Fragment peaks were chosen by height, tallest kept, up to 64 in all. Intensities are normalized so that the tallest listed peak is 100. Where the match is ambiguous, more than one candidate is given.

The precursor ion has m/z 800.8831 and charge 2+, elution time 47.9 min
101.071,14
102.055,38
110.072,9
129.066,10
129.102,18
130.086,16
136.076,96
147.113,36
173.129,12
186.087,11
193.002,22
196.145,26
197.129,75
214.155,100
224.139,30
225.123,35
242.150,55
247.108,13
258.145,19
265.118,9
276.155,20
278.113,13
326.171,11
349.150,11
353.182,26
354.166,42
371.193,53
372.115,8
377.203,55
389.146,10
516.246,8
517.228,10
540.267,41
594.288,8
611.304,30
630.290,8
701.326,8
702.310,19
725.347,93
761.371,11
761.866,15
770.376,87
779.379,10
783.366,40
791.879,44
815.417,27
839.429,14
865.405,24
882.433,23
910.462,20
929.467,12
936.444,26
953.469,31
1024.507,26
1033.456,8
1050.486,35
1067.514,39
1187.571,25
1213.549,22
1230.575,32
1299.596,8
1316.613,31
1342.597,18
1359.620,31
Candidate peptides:
  QLEYNAR[Deamidated]NAYTEK, 0.95
Elemental formula: C69H105N19O25
Monoisotopic mass: 1599.7529 Da
Intensity explained: 70%
Backbone bonds with an ion: 11 of 12
Taxon: Homo sapiens
Measured neutral mass: 1599.752 Da
Order not fixed by the main ion series: Q1-L2
Ion assignments:
101.071,14 = a1
102.055,38 = E immonium
110.072,9 = n/a
129.066,10 = n/a
129.102,18 = y1-H2O
130.086,16 = y1-NH3
136.076,96 = Y immonium
147.113,36 = y1
173.129,12 = n/a
186.087,11 = internal-NA
193.002,22 = n/a
196.145,26 = n/a
197.129,75 = n/a
214.155,100 = a2
224.139,30 = b2-H2O
225.123,35 = b2-NH3
242.150,55 = b2
247.108,13 = internal-YT-H2O
258.145,19 = y2-H2O
265.118,9 = internal-YT
276.155,20 = y2
278.113,13 = internal-YN
326.171,11 = n/a
349.150,11 = internal-YNA
353.182,26 = b3-H2O
354.166,42 = b3-NH3
371.193,53 = b3
372.115,8 = n/a
377.203,55 = y3
389.146,10 = n/a
516.246,8 = b4-H2O
517.228,10 = b4-NH3
540.267,41 = y4
594.288,8 = n/a
611.304,30 = y5
630.290,8 = b5-H2O
701.326,8 = b6-H2O
702.310,19 = b6-NH3
725.347,93 = y6
761.371,11 = n/a
761.866,15 = n/a
770.376,87 = n/a
779.379,10 = n/a
783.366,40 = n/a
791.879,44 = prec-H2O++
815.417,27 = n/a
839.429,14 = n/a
865.405,24 = y7-NH3
882.433,23 = y7
910.462,20 = n/a
929.467,12 = n/a
936.444,26 = y8-NH3
953.469,31 = y8
1024.507,26 = n/a
1033.456,8 = n/a
1050.486,35 = y9-NH3
1067.514,39 = y9
1187.571,25 = n/a
1213.549,22 = y10-NH3
1230.575,32 = y10
1299.596,8 = n/a
1316.613,31 = n/a
1342.597,18 = y11-NH3
1359.620,31 = y11

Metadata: Species of origin: Homo sapiens. Experimental condition: material: saliva; clinical group: healthy; fraction: 6. Proteins were cut into peptides with trypsin. Ions fragmented via HCD.